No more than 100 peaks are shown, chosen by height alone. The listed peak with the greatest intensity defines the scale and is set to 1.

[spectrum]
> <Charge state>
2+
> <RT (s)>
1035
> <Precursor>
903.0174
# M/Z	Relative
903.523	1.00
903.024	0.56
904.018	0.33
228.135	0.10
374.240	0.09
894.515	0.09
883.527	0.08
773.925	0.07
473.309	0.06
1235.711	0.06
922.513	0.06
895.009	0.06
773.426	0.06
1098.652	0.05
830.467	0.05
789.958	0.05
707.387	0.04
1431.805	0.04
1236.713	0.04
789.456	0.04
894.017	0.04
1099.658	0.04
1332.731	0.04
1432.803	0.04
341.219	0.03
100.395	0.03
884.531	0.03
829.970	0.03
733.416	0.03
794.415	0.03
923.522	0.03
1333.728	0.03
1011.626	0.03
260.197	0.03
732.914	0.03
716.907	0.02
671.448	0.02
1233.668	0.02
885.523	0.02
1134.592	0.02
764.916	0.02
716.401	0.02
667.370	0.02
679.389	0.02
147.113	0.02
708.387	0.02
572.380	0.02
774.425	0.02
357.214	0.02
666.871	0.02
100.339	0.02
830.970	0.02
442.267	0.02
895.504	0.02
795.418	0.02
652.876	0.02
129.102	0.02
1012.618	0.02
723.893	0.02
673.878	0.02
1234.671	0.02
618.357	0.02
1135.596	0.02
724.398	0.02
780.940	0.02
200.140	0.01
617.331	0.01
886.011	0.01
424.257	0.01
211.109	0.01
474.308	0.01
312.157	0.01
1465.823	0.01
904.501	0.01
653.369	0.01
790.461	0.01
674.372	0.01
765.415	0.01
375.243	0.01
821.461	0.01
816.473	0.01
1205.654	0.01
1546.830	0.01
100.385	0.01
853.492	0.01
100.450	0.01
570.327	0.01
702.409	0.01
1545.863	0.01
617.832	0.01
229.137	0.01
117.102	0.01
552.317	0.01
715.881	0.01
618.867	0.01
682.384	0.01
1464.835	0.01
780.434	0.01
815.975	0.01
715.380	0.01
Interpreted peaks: y1-18 at 129.102; y1 at 147.113; a2 at 200.140; b2-17 at 211.109; b2 at 228.135; b2 iso1 at 229.137; y2 at 260.197; internal PDV at 312.157; b3 at 341.219; y3-17 at 357.214; y3 at 374.240; y3 iso1 at 375.243; b4-18 at 424.257; b4 at 442.267; y4 at 473.309; y4 iso1 at 474.308; b5-18 at 552.317; b5 at 570.327; y5 at 572.380; b11(2+) at 617.331; b11(2+) iso1 at 617.832; y11(2+) at 618.357; b12(2+) at 666.871; b12(2+) iso1 at 667.370; y6 at 671.448; y12-17(2+) at 673.878; a6 at 679.389; y12(2+) at 682.384; b6 at 707.387; b6 iso1 at 708.387; b13(2+) at 716.401; b13(2+) iso1 at 716.907; y13(2+) at 732.914; y13(2+) iso1 at 733.416; b14-17(2+) at 764.916; b14-17(2+) iso1 at 765.415; b14(2+) at 773.426; b14(2+) iso1 at 773.925; b14(2+) iso2 at 774.425; y14-17(2+) at 780.940; y14(2+) at 789.456; y14(2+) iso1 at 789.958; y14(2+) iso2 at 790.461; b7 at 794.415; b7 iso1 at 795.418; b15-17(2+) at 821.461; b15(2+) at 829.970; b15(2+) iso1 at 830.467; b15(2+) iso2 at 830.970; y15(2+) at 853.492; y8 at 883.527; y8 iso1 at 884.531; parent-18(2+) at 894.017; parent-17(2+) at 894.515; parent-17(2+) iso1 at 895.009; parent-17(2+) iso2 at 895.504; parent(2+) at 903.024; parent(2+) iso1 at 903.523; parent(2+) iso2 at 904.018; b8 at 922.513; b8 iso1 at 923.522; y9 at 1011.626; y10 at 1098.652; y10 iso1 at 1099.658; b10 at 1134.592; b10 iso1 at 1135.596; b11 at 1233.668; b11 iso1 at 1234.671; y11 at 1235.711; y11 iso1 at 1236.713; b12 at 1332.731; b12 iso1 at 1333.728; b13 at 1431.805; b13 iso1 at 1432.803; y13 at 1464.835; b14 at 1545.863
Hits: {"VQLTQHSKPDVVVNIK": "99%"}
PTMs: none
Share of listed intensity explained: 92%
Backbone bonds with an ion: 14 of 15
Observed mass: 1804.020 Da
Order not fixed by the main ion series: P9-D10

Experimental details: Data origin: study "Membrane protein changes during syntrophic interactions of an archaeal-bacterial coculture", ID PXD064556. Species in the dataset: Nitratidesulfovibrio vulgaris str. Hildenborough and Methanococcus maripaludis S2. For digestion, trypsin was used. Instrument: Orbitrap Exploris 480; fragmentation: HCD.